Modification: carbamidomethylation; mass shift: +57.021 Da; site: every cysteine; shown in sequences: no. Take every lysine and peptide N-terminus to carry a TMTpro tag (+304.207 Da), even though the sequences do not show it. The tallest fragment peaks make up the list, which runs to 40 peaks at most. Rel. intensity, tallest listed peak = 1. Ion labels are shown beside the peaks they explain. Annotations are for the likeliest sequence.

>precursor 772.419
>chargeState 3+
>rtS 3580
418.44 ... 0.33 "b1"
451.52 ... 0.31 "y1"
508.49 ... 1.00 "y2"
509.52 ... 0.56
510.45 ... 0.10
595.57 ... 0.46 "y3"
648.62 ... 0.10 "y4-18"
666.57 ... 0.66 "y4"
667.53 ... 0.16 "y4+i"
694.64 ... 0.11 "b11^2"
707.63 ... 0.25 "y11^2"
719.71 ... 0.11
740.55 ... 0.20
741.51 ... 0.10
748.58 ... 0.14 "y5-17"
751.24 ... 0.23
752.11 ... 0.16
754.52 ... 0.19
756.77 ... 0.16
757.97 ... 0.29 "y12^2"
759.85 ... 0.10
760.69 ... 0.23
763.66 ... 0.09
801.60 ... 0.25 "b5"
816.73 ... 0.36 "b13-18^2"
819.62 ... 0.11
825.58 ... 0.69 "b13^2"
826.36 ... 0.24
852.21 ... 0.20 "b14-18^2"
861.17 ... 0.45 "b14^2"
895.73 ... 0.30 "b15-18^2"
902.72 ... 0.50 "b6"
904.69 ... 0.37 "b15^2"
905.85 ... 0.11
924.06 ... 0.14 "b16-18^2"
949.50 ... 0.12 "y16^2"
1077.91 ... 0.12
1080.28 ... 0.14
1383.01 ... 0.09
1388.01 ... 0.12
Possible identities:
- LPSAQTPN[+0.9840]GTDYVASGK [0.90]
Molecular formula: C89[13C]14H165N21[15N]4O34; Calculated monoisotopic mass: 2314.2302 Da; Neutral mass: 2314.235 Da

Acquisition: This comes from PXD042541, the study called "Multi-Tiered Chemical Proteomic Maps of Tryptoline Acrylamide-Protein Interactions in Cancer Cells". The sample originates from Homo sapiens. Sample conditions: strain: Ramos; material: cells. For digestion, trypsin was used. Fragmented using CID. Expect fragment mass errors of up to 0.5 m/z.